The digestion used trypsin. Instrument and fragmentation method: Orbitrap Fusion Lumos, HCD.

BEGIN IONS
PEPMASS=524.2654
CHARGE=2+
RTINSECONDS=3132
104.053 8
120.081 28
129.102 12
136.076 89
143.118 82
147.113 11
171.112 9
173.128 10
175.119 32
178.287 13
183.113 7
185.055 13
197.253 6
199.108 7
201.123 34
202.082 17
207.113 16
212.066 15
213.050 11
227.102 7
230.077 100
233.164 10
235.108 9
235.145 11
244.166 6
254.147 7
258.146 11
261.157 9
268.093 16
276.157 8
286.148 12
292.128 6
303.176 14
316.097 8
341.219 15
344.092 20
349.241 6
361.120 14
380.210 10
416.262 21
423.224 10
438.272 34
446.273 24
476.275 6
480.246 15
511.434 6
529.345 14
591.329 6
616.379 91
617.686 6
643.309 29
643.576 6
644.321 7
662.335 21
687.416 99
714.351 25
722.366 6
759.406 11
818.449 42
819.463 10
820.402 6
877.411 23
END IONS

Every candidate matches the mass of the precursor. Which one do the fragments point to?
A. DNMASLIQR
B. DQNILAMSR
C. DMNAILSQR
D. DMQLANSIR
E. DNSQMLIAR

It's A: DNMASLIQR. Counting the matched b and y ions gives 9 for A, 1 for B, 5 for C, 1 for D and 3 for E.

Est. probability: 0.99
Fragment annotation: 104.053 immonium M | 173.128 int. SL-CO | 175.119 y1 | 183.113 int. SL-H2O | 201.123 int. SL | 202.082 a2 | 212.066 b2-H2O | 213.050 b2-NH3 | 230.077 b2 | 286.148 y2-NH3 | 303.176 y2 | 344.092 b3-NH3 | 361.120 b3 | 416.262 y3 | 529.345 y4 | 616.379 y5 | 687.416 y6 | 818.449 y7